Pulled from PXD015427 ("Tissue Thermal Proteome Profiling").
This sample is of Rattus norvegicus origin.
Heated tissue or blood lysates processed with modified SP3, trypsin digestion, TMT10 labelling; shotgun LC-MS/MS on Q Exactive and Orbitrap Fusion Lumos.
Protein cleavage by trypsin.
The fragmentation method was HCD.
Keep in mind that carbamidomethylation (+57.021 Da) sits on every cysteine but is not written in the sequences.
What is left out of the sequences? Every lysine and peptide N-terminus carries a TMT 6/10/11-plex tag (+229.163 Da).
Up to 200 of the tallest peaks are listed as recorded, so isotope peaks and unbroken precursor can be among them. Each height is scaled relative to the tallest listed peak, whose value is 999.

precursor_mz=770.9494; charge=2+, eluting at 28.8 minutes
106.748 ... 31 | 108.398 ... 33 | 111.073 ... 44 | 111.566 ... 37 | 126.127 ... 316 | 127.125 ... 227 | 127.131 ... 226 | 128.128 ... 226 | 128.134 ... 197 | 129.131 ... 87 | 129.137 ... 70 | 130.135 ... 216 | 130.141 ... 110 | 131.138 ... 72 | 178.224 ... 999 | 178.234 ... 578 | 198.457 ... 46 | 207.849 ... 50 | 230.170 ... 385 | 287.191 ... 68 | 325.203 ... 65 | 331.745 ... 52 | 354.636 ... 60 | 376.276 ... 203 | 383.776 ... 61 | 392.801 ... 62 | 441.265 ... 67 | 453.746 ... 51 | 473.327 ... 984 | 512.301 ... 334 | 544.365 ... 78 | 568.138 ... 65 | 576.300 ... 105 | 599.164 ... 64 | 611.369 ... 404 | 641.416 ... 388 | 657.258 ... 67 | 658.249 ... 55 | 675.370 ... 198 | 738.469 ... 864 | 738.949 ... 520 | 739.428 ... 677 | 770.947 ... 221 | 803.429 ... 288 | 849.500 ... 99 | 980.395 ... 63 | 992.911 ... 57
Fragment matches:
reporter ion	126.127
reporter ion	127.125
reporter ion	127.131
reporter ion	128.128
reporter ion	128.134
reporter ion	129.131
reporter ion	129.137
reporter ion	130.135
reporter ion	130.141
reporter ion	131.138
cleaved tag	230.170
b1+	287.191
y1+	376.276
b3-CH4SO+	441.265
y2+	473.327
b4-CH4SO+	512.301
y3+	544.365
b4+	576.300
b5-CH4SO+	611.369
y4+	641.416
b5+	675.370
y5+	738.469
precursor-CH4SO++	738.949
b6-CH4SO+	739.428
precursor++	770.947
b6+	803.429
y6-NH3+	849.500
Sequence: GM(ox)AAVQPPAPK 99%
Chemical formula: C63[13C]8H119N15[15N]2O18S
Monoisotopic mass: 1539.8849 Da
Precursor error: -0.4 ppm
Explained intensity: 75%
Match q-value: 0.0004
Source protein: Fibrous sheath CABYR-binding protein (Fscb, Q4V7A4)
Protein positions: 43-53
Measured neutral mass: 1539.884 Da
Order taken from the database: M2-A4